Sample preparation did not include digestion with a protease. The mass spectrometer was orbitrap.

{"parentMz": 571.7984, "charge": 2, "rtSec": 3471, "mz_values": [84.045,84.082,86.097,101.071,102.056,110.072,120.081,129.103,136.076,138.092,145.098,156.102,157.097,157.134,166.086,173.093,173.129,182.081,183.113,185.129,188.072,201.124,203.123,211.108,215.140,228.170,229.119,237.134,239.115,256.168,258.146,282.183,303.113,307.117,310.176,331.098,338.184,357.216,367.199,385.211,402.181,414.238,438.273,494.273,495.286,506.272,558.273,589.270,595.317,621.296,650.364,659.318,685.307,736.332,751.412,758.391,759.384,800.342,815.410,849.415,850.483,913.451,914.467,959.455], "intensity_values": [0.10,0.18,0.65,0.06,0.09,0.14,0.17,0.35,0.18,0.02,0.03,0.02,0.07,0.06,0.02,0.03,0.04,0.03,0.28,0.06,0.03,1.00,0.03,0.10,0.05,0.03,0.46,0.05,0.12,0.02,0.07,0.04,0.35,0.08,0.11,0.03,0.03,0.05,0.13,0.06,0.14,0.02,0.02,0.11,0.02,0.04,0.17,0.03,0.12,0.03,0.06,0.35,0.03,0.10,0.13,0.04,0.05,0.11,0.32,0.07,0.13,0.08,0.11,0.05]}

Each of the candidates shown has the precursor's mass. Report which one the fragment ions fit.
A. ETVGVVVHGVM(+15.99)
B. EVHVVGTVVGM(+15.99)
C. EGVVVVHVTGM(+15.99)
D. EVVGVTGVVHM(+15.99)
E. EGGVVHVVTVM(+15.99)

Chosen: D (EVVGVTGVVHM(+15.99)). b and y ions matched in the spectrum: 1 for A, 2 for B, 3 for C, 9 for D and 0 for E.

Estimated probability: 0.99
Identified fragments: 84.05 Imm-E-H2O, 102.06 a1, 110.07 Imm-H, 129.10 int. VG-CO, 157.10 int. VG, 201.12 a2, 211.11 b2-H2O, 229.12 b2, 237.13 int. VH, 239.12 y2-CH4SO, 256.17 int. VVG, 258.15 int. GVT, 303.11 y2, 310.18 b3-H2O, 338.18 y3-CH4SO, 357.22 a4, 367.20 b4-H2O, 385.21 b4, 402.18 y3, 494.27 y5-CH4SO, 558.27 y5, 595.32 y6-CH4SO, 659.32 y6, 751.41 y8-CH4SO, 758.39 y7, 815.41 y8, 850.48 y9-CH4SO, 914.47 y9